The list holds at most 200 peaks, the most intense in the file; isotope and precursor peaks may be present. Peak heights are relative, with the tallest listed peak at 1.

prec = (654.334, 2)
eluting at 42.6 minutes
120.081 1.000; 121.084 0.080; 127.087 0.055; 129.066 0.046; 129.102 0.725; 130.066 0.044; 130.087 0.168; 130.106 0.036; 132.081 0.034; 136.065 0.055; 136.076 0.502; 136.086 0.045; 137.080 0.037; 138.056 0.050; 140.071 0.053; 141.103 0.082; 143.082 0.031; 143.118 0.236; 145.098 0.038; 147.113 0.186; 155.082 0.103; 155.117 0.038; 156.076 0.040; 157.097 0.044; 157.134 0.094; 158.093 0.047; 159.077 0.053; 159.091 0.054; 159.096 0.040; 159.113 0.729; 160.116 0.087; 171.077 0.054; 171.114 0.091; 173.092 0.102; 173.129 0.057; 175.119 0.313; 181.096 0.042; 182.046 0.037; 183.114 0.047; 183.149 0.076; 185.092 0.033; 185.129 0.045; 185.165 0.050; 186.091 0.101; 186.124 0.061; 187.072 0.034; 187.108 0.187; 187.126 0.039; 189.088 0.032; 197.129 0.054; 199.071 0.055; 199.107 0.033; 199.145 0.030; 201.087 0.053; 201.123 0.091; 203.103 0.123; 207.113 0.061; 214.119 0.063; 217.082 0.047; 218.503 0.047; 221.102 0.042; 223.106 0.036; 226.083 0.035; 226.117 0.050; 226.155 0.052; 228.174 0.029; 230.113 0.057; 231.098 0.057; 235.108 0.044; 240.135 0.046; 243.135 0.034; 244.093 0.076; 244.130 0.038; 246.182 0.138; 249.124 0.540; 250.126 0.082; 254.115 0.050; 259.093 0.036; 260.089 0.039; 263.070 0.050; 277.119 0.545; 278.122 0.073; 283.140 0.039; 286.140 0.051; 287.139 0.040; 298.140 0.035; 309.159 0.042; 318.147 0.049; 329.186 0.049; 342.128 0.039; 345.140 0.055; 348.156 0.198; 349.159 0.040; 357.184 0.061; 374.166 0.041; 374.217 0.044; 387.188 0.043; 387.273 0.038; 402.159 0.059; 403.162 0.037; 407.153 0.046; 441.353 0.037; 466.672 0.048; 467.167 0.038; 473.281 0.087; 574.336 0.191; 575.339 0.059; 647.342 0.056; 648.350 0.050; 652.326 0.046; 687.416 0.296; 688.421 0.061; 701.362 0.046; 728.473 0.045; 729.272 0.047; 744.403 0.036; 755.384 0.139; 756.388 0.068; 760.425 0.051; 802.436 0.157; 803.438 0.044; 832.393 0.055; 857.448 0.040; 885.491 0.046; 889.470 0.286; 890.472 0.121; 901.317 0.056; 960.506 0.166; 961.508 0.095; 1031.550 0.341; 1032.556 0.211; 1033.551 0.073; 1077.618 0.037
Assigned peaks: 175.119 -> y1 +R; 374.217 -> y3 +QA; 473.281 -> y4 +V; 574.336 -> y5 +T; 687.416 -> y6 +I; 802.436 -> y7 +D; 889.470 -> y8 +S; 960.506 -> y9 +A; 1031.550 -> y10 +A; 277.119 -> b2 +FE; 348.156 -> b3 +A; 158.093 -> y1-NH3; 357.184 -> y3-NH3; 249.124 -> a2; 230.113 -> internal-AAS; 345.140 -> internal-AASD; 387.188 -> internal-ASDI; 120.081 -> F immonium; 121.084 -> F immonium 13C; 250.126 -> a2 13C; 278.122 -> b2 13C; 349.159 -> b3 13C; 575.339 -> y5 13C; 688.421 -> y6 13C; 803.438 -> y7 13C; 890.472 -> y8 13C; 961.508 -> y9 13C; 1032.556 -> y10 13C; 1033.551 -> y10 13C2
Peptide: FEAASDITVQAR
Est. probability: 99%
Mods: none; Elemental formula: C56H90N16O20; Calculated monoisotopic mass: 1306.6517 Da; Matched intensity: 41%; Bond coverage: 9 of 11; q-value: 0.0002; From protein: Alpha-1,2-mannosidase family protein, putative (NFIA_014850, A1D300); Residues: 263-274

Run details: Sample details: material: conidial surface peptides (trypsin shaving); medium: potato dextrose agar. Digestion: trypsin. Spectra were acquired on Q Exactive HF.